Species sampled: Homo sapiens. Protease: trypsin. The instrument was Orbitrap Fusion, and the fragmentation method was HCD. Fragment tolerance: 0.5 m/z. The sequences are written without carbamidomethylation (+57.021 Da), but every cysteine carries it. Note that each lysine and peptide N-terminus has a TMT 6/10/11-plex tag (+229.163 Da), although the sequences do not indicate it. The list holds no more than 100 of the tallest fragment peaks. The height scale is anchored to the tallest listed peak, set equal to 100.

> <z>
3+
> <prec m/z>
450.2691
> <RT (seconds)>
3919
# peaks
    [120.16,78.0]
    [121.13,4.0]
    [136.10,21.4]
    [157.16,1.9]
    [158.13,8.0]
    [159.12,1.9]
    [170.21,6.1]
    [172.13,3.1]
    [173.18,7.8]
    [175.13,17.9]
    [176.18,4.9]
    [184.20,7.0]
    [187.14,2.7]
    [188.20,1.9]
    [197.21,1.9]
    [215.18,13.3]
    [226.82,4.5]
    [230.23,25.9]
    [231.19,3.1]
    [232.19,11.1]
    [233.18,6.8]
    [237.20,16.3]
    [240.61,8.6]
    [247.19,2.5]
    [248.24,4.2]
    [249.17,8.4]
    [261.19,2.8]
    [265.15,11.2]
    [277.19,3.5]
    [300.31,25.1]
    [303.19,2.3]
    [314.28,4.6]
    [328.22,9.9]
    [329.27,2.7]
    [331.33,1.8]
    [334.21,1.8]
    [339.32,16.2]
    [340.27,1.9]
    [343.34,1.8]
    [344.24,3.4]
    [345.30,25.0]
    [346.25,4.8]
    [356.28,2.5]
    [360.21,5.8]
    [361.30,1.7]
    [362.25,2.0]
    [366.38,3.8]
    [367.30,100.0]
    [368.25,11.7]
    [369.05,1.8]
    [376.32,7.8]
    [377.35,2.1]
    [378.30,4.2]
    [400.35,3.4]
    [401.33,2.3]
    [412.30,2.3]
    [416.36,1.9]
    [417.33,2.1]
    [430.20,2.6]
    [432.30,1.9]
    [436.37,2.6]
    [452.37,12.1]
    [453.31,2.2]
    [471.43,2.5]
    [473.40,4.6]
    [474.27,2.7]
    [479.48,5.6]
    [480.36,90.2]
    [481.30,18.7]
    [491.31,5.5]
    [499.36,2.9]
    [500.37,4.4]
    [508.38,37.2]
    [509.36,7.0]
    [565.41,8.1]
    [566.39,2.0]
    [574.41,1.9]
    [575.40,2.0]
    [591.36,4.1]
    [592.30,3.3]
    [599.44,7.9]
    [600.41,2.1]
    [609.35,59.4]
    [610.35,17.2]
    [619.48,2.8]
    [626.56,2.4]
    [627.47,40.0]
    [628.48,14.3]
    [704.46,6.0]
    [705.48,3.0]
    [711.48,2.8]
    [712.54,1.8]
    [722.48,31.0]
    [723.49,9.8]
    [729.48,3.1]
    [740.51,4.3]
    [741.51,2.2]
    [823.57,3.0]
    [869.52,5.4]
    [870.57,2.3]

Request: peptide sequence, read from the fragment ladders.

Precursor (3+) at m/z 450.2691: neutral mass 1347.785 Da.

Series: y; read from: C-terminus; start: water plus a proton (19.018):
y1 175.13: +156.11 = R
y2 232.19: +57.06 = G
y3 345.30: +113.11 = L/I
y4 508.38: +163.08 = Y
y5 609.35: +100.97 = T
y6 722.48: +113.13 = L/I
y7 869.52: +147.04 = F
Intact peptide (MH+) less the final y ion: 479.27 = tentatively H + L/I, or S + Y, after taking off the terminal +229.16, order unknown

b series from the N-terminal end, starting value H+ (1.007):
b1 367.30: +366.29 = H with the terminal +229.16
b2 480.36: +113.06 = L/I
b3 627.47: +147.11 = F
b4 740.51: +113.04 = L/I

Result: HLFLTYLGR, 1347.787 Da (calculated). The masses do not tell L from I, so that choice is not read from the ladders.

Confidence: firm, 99%
Peak assignments: 120.16 [imm. F] | 136.10 [imm. Y] | 158.13 [y1-NH3] | 175.13 [y1] | 215.18 [y2-NH3] | 232.19 [y2] | 240.61 [b2++] | 328.22 [y3-NH3] | 339.32 [a1] | 345.30 [y3] | 367.30 [b1] | 368.25 [b1 M+1] | 452.37 [a2] | 480.36 [b2] | 481.30 [b2 M+1] | 508.38 [y4] | 509.36 [y4 M+1] | 599.44 [a3] | 609.35 [y5] | 610.35 [y5 M+1] | 627.47 [b3] | 628.48 [b3 M+1] | 722.48 [y6] | 723.49 [y6 M+1] | 740.51 [b4] | 741.51 [b4 M+1] | 823.57 [b5-H2O] | 869.52 [y7] | 870.57 [y7 M+1]